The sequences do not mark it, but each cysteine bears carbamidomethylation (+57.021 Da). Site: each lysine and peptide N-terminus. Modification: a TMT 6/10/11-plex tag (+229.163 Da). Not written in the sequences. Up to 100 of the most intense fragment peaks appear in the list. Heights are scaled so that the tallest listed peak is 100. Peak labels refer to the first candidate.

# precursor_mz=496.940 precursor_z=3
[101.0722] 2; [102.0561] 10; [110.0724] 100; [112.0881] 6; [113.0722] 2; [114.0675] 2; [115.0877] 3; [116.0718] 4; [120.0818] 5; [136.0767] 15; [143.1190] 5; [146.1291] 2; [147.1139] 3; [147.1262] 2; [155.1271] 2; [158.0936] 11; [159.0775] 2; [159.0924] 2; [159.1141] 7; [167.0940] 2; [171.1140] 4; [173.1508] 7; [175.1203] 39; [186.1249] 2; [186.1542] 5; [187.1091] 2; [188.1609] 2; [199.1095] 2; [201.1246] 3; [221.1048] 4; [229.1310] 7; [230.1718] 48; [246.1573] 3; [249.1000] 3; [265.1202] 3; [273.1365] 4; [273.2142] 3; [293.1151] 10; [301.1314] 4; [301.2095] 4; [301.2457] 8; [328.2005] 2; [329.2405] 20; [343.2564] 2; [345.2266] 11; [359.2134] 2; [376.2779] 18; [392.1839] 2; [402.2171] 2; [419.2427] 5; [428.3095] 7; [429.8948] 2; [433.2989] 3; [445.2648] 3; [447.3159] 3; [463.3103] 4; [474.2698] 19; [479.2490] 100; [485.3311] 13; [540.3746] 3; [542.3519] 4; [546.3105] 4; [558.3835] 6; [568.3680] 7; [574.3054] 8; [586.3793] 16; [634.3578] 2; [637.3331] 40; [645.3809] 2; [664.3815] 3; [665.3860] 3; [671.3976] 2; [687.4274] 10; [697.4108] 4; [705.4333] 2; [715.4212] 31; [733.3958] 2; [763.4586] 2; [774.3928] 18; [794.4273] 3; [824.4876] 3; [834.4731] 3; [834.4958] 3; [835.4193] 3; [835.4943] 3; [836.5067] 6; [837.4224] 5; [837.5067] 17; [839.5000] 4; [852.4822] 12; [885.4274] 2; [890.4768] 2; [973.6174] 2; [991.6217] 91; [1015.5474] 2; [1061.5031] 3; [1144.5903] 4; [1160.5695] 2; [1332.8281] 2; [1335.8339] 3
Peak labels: 102.0561 imm E, 110.0724 imm H, 112.0881 imm R-17, 136.0767 imm Y, 143.1190 int. VA-28, 158.0936 y1-17, 159.0775 int. GT, 171.1140 int. VA, 175.1203 y1, 229.1310 y2-17, 230.1718 tag ion, 246.1573 y2, 265.1202 int. YE-28, 273.1365 int. HY-28, 293.1151 int. YE, 301.1314 int. HY, 301.2457 a1, 328.2005 y3-17, 329.2405 b1, 345.2266 y3, 392.1839 int. YEV, 428.3095 b2, 474.2698 y4, 485.3311 b3, 558.3835 a4, 568.3680 b4-18, 586.3793 b4, 637.3331 y5, 687.4274 a5, 697.4108 b5-18, 715.4212 b5, 774.3928 y6, 824.4876 a6, 834.4731 b6-18, 852.4822 b6, 885.4274 y7-18, 1015.5474 b7, 1061.5031 y9, 1144.5903 b8, 1160.5695 y10
Proposed peptide: VVGTEHYEVAR [high, 99%]
Calculated mass: 1487.7935 Da
Explained intensity: 57%
Cleavages seen: 10 of 10
Protein match: ATP synthase subunit beta (atpD, Q0K5M7)

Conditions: Sample from Cupriavidus necator H16. The sample: strain: H16; material: cells. Proteins were proteolysed with trypsin. Measurements were performed with Q Exactive as the instrument. Fragments with a clear isotope pattern were recalculated as singly charged ions.